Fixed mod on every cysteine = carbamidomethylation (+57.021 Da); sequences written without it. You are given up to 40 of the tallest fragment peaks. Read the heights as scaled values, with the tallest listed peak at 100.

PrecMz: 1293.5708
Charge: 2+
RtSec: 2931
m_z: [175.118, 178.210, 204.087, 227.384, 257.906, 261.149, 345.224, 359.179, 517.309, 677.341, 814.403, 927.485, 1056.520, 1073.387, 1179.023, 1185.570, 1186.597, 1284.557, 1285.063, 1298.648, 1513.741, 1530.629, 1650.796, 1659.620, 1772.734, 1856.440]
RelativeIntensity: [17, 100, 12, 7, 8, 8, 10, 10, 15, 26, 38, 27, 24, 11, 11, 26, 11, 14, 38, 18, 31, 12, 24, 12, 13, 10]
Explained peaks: 175.118 is y1; 345.224 is y3; 517.309 is y5; 677.341 is y6; 814.403 is y7; 927.485 is y8; 1056.520 is y9; 1185.570 is y10; 1298.648 is y11; 1513.741 is y13; 1650.796 is y14; 359.179 is b3; 1073.387 is b8; 1530.629 is b12; 1772.734 is b14; 1284.557 is p-H2O^2; 1285.063 is p-NH3^2
Best candidate: MVQEQCCHSQLEELHCATGIR, 99%
Modified residues: only the fixed ones; Chemical formula: C103H168N34O36S4; Error: +1.0 ppm; Intensity explained: 66%; Bond coverage: 12 of 20; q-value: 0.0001; Protein: Fibulin-1 (FBLN1, F6PLV7); Position in protein: 63-83; Precursor neutral mass: 2585.127 Da; Order taken from the database: M1-Q3, E4-C7, S9-Q10, A17-T18, G19-I20

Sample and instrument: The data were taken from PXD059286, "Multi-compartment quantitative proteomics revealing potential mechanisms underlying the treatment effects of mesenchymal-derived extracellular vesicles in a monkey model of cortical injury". Derived from Macaca mulatta. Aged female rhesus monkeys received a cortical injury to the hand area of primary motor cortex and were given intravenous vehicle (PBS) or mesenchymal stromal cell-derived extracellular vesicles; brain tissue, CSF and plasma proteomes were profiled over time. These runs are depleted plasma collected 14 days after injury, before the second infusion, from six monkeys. Sample conditions: material: depleted plasma; health: cortical injury of primary motor cortex; time: 14 days after injury (before second infusion). Cleaved with trypsin. Precursors were fragmented using HCD; instrument: Orbitrap Fusion Lumos.